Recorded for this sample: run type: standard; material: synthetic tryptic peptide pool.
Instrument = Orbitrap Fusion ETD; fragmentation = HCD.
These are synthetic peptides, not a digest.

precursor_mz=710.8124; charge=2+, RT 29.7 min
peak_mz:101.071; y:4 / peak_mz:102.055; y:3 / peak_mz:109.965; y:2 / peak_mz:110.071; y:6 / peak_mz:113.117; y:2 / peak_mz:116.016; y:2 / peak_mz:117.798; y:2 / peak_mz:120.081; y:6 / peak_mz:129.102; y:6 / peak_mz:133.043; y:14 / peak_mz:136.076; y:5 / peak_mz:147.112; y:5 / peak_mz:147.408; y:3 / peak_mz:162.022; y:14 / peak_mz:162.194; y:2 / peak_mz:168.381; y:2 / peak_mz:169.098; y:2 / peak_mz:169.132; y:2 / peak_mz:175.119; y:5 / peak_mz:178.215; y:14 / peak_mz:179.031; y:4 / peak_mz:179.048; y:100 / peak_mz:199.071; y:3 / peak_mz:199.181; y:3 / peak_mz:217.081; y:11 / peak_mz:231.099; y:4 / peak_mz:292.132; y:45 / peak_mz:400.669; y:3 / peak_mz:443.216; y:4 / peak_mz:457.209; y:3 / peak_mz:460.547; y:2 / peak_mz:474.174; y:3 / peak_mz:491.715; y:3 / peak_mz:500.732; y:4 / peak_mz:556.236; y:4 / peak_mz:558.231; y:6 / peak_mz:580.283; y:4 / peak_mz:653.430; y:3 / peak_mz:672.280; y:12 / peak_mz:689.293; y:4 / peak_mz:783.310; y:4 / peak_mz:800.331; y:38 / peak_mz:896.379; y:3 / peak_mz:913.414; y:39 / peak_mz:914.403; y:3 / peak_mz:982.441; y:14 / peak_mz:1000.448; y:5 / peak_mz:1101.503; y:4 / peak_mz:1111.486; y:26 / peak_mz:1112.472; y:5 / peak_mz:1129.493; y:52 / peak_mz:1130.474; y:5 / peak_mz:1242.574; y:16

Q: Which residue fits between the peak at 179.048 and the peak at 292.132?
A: With a residue mass of 113.084, leucine or isoleucine (L/I) matches the gap of 113.084.

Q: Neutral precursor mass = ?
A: The calculation (m/z − 1.00728) × 2 returns 1419.610 Da.

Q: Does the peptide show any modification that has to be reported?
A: Yes, the peptide carries carbamidomethylation on C12.

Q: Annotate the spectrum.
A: 179.05 -> y1 +C(cam), 292.13 -> y2 +I, 558.23 -> b5, 800.33 -> b7 +NQ, 400.67 -> b7++, 913.41 -> b8 +I, 457.21 -> b8++, 1000.45 -> b9 +S, 500.73 -> b9++, 1129.49 -> b10 +E, 1242.57 -> b11 +I, 783.31 -> b7-NH3, 896.38 -> b8-NH3, 982.44 -> b9-H2O, 1111.49 -> b10-H2O, 1112.47 -> b10-NH3, 1101.50 -> a10, 199.07 -> int. SE-H2O, 217.08 -> int. SE, 101.07 -> imm Q, 102.06 -> imm E, 110.07 -> imm H, 120.08 -> imm F, 133.04 -> imm C(cam), 914.40 -> b8 isotope

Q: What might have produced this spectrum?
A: ADFSHNQISEIC(cam)
Probability correct: 0.98